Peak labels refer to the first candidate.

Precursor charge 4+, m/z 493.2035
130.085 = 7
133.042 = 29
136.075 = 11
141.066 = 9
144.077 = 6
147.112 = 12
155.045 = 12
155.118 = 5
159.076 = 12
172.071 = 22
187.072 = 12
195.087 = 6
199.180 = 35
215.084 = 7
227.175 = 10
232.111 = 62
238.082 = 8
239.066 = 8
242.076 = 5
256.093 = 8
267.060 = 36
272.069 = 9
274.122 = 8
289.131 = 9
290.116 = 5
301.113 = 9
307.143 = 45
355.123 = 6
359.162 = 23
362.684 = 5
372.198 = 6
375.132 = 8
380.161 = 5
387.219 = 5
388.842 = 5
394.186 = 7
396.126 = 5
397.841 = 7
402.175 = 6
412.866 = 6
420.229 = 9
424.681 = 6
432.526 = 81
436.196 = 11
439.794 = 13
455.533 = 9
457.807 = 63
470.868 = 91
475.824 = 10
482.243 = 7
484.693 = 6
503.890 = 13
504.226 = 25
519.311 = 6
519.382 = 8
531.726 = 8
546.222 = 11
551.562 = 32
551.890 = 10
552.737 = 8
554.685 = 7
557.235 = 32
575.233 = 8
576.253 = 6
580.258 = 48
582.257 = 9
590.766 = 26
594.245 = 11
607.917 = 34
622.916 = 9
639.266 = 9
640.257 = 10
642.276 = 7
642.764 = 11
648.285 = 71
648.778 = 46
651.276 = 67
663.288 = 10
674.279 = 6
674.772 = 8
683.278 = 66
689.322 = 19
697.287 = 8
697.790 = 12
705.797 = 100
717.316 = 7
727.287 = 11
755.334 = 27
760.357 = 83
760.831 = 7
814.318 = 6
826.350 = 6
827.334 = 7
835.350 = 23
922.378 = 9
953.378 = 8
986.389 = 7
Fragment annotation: 130.085 = y1-NH3, 133.042 = immonium C(cam), 136.075 = immonium Y, 144.077 = a2, 147.112 = y1, 155.045 = b2-NH3, 159.076 = GE-CO internal, 172.071 = b2, 187.072 = GE internal, 274.122 = C[Carbamidomethyl]I internal, 289.131 = y2-H2O, 290.116 = y2-NH3, 301.113 = b3, 307.143 = y2, 359.162 = y5^2, 375.132 = C[Carbamidomethyl]VN[Deamidated] internal, 394.186 = y9^3, 420.229 = y3, 432.526 = y10^3, 470.868 = y11^3, 503.890 = y12^3, 557.235 = y13^3, 580.258 = y4, 582.257 = y9-NH3^2, 590.766 = y9^2, 648.285 = y10^2, 697.287 = y11-NH3^2, 697.790 = y11-NH3^2 M+1, 705.797 = y11^2, 717.316 = y5, 755.334 = y12^2, 826.350 = y13-H2O^2, 835.350 = y13^2
Suggested sequence: NGEC[Carbamidomethyl]VN[Deamidated]DRGSYHC[Carbamidomethyl]IC[Carbamidomethyl]K (confident, 98%)
PTMs: carbamidomethylation on C4, deamidation on N6, carbamidomethylation on C13 and carbamidomethylation on C15
Monoisotopic mass: 1968.7877 Da
Share of listed intensity explained: 45%
Bonds covered: 11 of 15
Stretches of unproven order: N1-G2, R8-Y11

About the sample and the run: The sample comes from Homo sapiens. The proteins were cleaved with trypsin. For these measurements the instrument was Q Exactive and fragmentation was done by HCD.